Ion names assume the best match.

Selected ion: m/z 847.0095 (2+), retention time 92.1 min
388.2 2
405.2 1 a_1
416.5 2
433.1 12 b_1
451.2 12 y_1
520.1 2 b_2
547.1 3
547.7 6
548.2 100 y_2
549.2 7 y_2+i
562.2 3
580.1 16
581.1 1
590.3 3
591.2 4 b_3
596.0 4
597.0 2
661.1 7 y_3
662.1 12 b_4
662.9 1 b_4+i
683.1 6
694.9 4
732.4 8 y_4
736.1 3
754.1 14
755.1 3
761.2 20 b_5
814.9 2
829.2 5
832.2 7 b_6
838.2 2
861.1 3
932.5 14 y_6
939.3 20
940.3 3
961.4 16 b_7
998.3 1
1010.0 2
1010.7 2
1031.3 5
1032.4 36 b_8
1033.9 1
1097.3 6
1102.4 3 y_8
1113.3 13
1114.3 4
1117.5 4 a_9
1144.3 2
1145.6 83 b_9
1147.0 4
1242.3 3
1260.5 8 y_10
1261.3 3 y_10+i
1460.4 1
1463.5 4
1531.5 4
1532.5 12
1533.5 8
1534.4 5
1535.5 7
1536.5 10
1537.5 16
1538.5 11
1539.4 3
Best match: [TMTpro]-QSAAVAEAIPK[TMTpro] 0.99
Modifications: a TMTpro tag on the N-terminus and a TMTpro tag on K11
Theoretical neutral mass: 1692.0067 Da
Share of listed intensity explained: 61%
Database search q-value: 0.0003
Neutral mass: 1692.004 Da
Order not shown by the fragments: none

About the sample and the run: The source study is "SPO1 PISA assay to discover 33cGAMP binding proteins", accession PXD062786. The sample originates from Bacillus phage SPO1. Sample details: material: phage-infected cell lysate; extract: soluble protein after heat treatment (PISA); multiplexed conditions: buffer control, 3′3′-cGAMP 200 µM, 3′3′-cGG 200 µM; heat gradient 48–58 °C. For digestion, trypsin was used. Spectra were recorded on Orbitrap Eclipse using CID fragmentation. Expect fragment mass errors of up to 0.5 m/z.